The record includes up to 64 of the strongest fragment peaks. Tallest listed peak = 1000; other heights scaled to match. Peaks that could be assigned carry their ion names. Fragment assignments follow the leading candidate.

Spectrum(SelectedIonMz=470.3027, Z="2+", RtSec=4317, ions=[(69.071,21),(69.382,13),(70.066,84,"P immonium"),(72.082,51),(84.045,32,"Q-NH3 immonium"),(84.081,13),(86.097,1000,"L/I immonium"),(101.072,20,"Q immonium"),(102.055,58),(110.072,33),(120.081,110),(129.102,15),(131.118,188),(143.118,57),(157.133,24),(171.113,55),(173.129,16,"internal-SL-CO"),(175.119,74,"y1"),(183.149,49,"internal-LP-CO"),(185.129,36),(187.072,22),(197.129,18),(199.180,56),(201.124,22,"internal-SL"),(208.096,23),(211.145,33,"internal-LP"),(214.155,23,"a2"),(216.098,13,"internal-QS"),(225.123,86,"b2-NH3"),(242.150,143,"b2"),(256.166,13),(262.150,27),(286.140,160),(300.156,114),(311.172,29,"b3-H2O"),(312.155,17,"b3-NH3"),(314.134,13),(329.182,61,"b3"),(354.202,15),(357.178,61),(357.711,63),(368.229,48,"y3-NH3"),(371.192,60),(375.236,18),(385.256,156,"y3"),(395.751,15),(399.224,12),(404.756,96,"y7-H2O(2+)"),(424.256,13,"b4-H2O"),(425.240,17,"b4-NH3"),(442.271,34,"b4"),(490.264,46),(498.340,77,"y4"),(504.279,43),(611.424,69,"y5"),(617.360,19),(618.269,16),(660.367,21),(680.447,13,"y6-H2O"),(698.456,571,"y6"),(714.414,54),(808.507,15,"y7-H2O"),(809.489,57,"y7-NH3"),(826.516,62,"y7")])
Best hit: IQSLLPLR
Probability: 99%
Mods: none; Mass error: -0.5 ppm

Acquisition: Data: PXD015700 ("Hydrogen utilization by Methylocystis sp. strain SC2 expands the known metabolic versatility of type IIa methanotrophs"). Taxon: Methylocystis hydrogenophila. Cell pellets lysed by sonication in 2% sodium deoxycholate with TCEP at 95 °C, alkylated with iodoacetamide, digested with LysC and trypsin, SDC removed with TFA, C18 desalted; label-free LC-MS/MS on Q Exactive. Sample conditions: strain: SC2; material: cells. Proteins were proteolysed with trypsin. These spectra were measured on Q Exactive.